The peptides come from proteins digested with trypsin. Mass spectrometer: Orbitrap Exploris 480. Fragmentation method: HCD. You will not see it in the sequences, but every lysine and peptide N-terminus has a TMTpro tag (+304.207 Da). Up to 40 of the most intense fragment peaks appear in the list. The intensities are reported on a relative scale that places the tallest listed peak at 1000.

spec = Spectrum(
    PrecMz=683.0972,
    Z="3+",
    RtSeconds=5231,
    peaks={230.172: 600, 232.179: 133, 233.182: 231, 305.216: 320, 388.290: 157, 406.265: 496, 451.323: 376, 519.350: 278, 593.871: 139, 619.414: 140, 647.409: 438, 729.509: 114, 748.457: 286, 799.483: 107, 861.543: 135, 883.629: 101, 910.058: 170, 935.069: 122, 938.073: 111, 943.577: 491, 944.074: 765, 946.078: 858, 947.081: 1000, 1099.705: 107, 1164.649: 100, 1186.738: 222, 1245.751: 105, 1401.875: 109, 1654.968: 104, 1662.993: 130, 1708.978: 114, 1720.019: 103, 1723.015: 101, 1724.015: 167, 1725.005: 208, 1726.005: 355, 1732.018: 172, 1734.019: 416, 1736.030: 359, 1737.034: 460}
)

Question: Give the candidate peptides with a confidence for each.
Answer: TLQTLSSEKK (99%)

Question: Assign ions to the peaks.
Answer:
- 451.323: y1 +K
- 883.629: y2 +K
- 1099.705: y4 +SE
- 1186.738: y5 +S
- 593.871: y5^2
- 406.265: b1 +T
- 519.350: b2 +L
- 647.409: b3 +Q
- 748.457: b4 +T
- 861.543: b5 +L
- 1164.649: b8 +SSE
- 619.414: a3
- 305.216: tag ion

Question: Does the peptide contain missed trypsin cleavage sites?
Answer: Missed sites: 1, after K9.

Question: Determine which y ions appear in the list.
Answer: y1, y2, y4 and y5.

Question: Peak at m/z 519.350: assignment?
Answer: What appears at m/z 519.350 is b2, namely the first 2 residues (TL), charge 1+.

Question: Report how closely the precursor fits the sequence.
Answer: The theoretical m/z is 683.0908, which gives an error of +9.3 ppm.